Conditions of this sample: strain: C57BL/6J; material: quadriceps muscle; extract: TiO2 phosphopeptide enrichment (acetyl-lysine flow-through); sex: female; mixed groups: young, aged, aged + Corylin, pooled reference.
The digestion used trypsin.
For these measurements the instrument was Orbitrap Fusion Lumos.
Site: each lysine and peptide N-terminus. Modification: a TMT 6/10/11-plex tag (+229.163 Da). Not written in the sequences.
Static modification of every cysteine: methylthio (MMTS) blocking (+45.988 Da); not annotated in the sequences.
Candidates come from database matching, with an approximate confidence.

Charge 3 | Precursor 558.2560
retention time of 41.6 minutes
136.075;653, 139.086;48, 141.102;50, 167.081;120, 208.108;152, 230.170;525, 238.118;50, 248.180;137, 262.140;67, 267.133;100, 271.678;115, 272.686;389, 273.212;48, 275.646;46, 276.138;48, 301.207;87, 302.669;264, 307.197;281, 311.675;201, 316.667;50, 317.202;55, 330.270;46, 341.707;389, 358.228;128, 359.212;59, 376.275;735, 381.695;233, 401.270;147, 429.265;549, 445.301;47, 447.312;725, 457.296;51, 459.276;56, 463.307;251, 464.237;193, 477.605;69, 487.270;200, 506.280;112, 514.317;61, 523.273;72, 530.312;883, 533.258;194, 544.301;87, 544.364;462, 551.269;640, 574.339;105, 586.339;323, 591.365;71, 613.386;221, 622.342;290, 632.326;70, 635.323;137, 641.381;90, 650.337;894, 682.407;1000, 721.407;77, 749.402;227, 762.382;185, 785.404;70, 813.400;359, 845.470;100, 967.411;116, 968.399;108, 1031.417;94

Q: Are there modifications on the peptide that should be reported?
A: Yes, record oxidation on M2 and phosphorylation on S7.

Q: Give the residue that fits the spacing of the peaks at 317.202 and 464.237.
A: Measured gap 147.035 versus residue mass 147.035: a match to methionine (M) with oxidation.

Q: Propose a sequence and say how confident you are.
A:
1) SM(+15.99)SVYCS(+79.97)PAK (prob. 0.99)

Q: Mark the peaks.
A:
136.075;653 imm. Y, 139.086;48 unknown, 141.102;50 unknown, 167.081;120 unknown, 208.108;152 unknown, 230.170;525 intact tag, 238.118;50 unknown, 248.180;137 unknown, 262.140;67 unknown, 267.133;100 unknown, 271.678;115 unknown, 272.686;389 y(3)²⁺, 273.212;48 unknown, 275.646;46 unknown, 276.138;48 unknown, 301.207;87 unknown, 302.669;264 unknown, 307.197;281 y(4)-H3PO4²⁺, 311.675;201 unknown, 316.667;50 unknown, 317.202;55 b(1), 330.270;46 unknown, 341.707;389 unknown, 358.228;128 unknown, 359.212;59 unknown, 376.275;735 y(1), 381.695;233 y(5)-H3PO4²⁺, 401.270;147 unknown, 429.265;549 unknown, 445.301;47 unknown, 447.312;725 y(2), 457.296;51 unknown, 459.276;56 unknown, 463.307;251 unknown, 464.237;193 b(2), 477.605;69 unknown, 487.270;200 b(3)-CH4SO, 506.280;112 unknown, 514.317;61 unknown, 523.273;72 a(3), 530.312;883 unknown, 533.258;194 b(3)-H2O, 544.301;87 unknown, 544.364;462 y(3), 551.269;640 b(3), 574.339;105 unknown, 586.339;323 b(4)-CH4SO, 591.365;71 unknown, 613.386;221 y(4)-H3PO4, 622.342;290 a(4), 632.326;70 b(4)-H2O, 635.323;137 unknown, 641.381;90 unknown, 650.337;894 b(4), 682.407;1000 unknown, 721.407;77 unknown, 749.402;227 b(5)-CH4SO, 762.382;185 y(5)-H3PO4, 785.404;70 a(5), 813.400;359 b(5), 845.470;100 unknown, 967.411;116 unknown, 968.399;108 unknown, 1031.417;94 b(7)-H3PO4